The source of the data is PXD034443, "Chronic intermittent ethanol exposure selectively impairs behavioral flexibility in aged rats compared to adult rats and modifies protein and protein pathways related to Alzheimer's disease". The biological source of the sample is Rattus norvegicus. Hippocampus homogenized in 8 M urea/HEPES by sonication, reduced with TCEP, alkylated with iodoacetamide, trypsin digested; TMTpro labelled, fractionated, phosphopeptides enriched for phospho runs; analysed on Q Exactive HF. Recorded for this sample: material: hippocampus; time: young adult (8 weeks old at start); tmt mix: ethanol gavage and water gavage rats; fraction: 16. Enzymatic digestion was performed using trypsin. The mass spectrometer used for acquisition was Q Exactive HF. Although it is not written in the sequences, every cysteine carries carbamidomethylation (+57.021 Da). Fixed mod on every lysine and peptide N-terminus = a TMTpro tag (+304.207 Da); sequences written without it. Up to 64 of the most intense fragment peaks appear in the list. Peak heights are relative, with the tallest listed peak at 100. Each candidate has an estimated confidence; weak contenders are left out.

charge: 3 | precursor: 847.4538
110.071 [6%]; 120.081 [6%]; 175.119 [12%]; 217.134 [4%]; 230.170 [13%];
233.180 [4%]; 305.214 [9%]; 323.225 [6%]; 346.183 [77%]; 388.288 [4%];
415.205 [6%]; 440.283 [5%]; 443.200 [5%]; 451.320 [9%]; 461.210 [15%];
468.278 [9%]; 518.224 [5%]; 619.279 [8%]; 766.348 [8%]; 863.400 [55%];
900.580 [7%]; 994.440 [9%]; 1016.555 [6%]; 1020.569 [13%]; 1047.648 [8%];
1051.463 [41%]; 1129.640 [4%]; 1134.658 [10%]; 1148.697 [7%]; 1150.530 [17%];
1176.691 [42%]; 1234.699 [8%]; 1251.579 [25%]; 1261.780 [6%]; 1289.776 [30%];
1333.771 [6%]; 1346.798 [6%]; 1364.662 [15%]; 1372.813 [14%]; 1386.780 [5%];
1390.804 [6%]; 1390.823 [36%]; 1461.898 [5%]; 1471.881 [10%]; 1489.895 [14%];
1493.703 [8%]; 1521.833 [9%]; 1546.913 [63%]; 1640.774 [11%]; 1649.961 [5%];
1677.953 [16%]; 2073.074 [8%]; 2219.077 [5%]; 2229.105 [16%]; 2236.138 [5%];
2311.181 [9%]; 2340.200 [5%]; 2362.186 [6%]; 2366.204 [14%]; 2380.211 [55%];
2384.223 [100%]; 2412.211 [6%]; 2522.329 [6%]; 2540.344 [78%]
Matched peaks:
175.119  y1
346.183  y3
461.210  y4
619.279  y6
766.348  y7
863.400  y8
994.440  y9
1051.463  y10
1150.530  y11
1251.579  y12
1364.662  y13
1493.703  y14
1640.774  y15
2073.074  y16
468.278  b1
900.580  b2
1047.648  b3
1176.691  b4
1289.776  b5
1390.823  b6
1489.895  b7
1546.913  b8
1677.953  b9
443.200  y4-H2O
1372.813  b6-H2O
1471.881  b7-H2O
440.283  a1
1148.697  a4
1261.780  a5
1461.898  a7
1649.961  a9
2540.344  precursor
518.224  internal PFGTN[Deamidated]
120.081  imm(F)
305.214  tag ion
Peptide: YKFEITVGMPFGTN[Deamidated]GNR, 0.98
Modified residues: deamidation on N14; Elemental formula: C103[13C]14H180N24[15N]4O32S; Calculated mass: 2539.3390 Da; Precursor mass error: +0.2 ppm; Share of listed intensity explained: 66%; Cleavages seen: 14 of 16; Source protein: Wolframin ER transmembrane glycoprotein (Wfs1, E9PT53); Measured neutral mass: 2539.340 Da